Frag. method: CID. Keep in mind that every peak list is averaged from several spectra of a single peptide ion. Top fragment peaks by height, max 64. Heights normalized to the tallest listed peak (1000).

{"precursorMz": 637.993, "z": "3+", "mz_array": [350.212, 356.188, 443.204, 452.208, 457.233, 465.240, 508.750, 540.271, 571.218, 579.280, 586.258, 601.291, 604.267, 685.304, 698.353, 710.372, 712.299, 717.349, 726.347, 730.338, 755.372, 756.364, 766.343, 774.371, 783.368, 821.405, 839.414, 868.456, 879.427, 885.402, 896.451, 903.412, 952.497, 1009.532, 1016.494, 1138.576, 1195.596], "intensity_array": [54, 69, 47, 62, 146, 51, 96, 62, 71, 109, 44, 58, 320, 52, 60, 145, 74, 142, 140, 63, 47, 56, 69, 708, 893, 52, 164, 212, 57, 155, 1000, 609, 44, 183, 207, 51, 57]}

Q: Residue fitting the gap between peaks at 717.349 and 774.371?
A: Measured gap 57.022 versus residue mass 57.021: a match to glycine (G).

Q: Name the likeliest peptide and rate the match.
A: VIHDNFGIIEGLM[Oxidation]TTVH
Confidence: very strong, 99%

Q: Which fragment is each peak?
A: 350.212: b3, 356.188: y3, 443.204: y8-H2O^2, 452.208: y8^2, 457.233: y4, 465.240: b4, 508.750: y9^2, 540.271: y5-CH4SO, 579.280: b5, 586.258: y5-H2O, 604.267: y5, 698.353: a6, 710.372: y7-CH4SO, 717.349: y6, 726.347: b6, 755.372: a7, 756.364: y7-H2O, 766.343: b7-NH3, 774.371: y7, 783.368: b7, 839.414: y8-CH4SO, 868.456: a8, 879.427: b8-NH3, 885.402: y8-H2O, 896.451: b8, 903.412: y8, 952.497: y9-CH4SO, 1009.532: b9, 1016.494: y9, 1138.576: b10, 1195.596: b11

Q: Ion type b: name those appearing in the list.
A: b3, b4, b5, b6, b7, b8, b9, b10 and b11.

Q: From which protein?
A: Glyceraldehyde-3-phosphate dehydrogenase 2, cytosolic (GAPC2, Q09054), residues 165 to 181.

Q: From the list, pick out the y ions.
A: y3, y4, y5, y6, y7, y8 and y9.